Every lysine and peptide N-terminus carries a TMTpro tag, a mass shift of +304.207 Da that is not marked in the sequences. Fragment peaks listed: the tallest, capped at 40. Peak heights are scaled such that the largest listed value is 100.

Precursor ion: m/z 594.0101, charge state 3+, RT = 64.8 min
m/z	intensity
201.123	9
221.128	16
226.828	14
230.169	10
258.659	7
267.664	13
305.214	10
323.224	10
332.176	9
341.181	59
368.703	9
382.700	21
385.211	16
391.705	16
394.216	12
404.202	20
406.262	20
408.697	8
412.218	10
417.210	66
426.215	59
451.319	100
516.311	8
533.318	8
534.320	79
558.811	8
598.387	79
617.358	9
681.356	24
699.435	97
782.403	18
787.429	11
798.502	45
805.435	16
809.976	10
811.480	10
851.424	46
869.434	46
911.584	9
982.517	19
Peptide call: TQM[Oxidation]TSIVTFK (confidence 99%)
PTMs: oxidation on M3
Precursor error: -0.7 ppm
Cleavages seen: 9 of 9
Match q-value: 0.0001
Protein's organism: Bdellovibrio bacteriovorus
Neutral mass: 1779.008 Da
Order taken from the database: none
Marked peaks:
201.123	9	int(SI)
221.128	16	?
226.828	14	?
230.169	10	?
258.659	7	?
267.664	13	?
305.214	10	whole tag
323.224	10	?
332.176	9	?
341.181	59	?
368.703	9	?
382.700	21	?
385.211	16	?
391.705	16	?
394.216	12	?
404.202	20	?
406.262	20	b1
408.697	8	?
412.218	10	?
417.210	66	?
426.215	59	?
451.319	100	y1
516.311	8	b2-H2O
533.318	8	?
534.320	79	b2
558.811	8	?
598.387	79	y2
617.358	9	b3-CH4SO
681.356	24	b3
699.435	97	y3
782.403	18	b4
787.429	11	?
798.502	45	y4
805.435	16	b5-CH4SO
809.976	10	?
811.480	10	?
851.424	46	b5-H2O
869.434	46	b5
911.584	9	y5
982.517	19	b6

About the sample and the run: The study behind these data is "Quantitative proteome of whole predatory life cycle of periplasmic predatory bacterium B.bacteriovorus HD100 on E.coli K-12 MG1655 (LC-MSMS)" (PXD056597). The sample was obtained from Bdellovibrio bacteriovorus HD100. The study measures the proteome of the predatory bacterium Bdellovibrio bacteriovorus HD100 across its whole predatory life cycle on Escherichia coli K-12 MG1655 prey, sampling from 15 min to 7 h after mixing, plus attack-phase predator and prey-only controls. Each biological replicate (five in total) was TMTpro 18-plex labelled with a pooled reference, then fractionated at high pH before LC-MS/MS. Sample conditions: strain: HD100 and K-12 MG1655; material: cell pellet; genotype: wild type; medium: Ca/HEPES buffer. enzyme=trypsin. The instrument in this experiment was Orbitrap Fusion Lumos.